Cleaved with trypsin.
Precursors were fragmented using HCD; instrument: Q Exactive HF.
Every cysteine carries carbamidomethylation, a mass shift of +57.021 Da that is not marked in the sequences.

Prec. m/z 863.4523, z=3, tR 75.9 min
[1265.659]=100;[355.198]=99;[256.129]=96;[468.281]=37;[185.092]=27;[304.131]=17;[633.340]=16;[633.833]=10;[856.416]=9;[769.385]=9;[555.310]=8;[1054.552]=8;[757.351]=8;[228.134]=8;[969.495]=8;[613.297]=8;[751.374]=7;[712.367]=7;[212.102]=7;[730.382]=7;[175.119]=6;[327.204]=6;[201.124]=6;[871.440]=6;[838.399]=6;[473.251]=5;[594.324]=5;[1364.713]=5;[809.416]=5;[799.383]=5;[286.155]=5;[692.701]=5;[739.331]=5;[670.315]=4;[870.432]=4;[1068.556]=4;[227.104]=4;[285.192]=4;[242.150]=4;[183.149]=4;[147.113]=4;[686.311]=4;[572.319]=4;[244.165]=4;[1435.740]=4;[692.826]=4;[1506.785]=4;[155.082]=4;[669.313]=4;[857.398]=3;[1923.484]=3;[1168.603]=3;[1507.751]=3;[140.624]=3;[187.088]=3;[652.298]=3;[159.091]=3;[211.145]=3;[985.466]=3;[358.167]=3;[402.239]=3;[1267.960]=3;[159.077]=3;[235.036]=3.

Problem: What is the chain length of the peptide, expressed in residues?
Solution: 31 residues long.

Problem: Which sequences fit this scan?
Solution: (+42.01)-AAAVLSGPSAGSAAAVPGGPGGLSAVGSGPR, probability 0.99

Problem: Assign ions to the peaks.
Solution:
1265.659 → y15
355.198 → b4
256.129 → b3
468.281 → b5
185.092 → b2
633.340 → y15++
555.310 → b6
1054.552 → y12
228.134 → a3
712.367 → y8-H2O
212.102 → PGG internal
730.382 → y8
175.119 → y1
327.204 → a4
201.124 → LS internal
473.251 → y5
594.324 → b7-H2O
1364.713 → y16
242.150 → AAV internal
572.319 → y6
1435.740 → y17
1506.785 → y18
155.082 → GP internal
1168.603 → y14
159.077 → SA internal

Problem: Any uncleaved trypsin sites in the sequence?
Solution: It has none.

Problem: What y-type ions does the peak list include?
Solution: y1, y5, y6, y8, y12, y14, y15, y16, y17 and y18.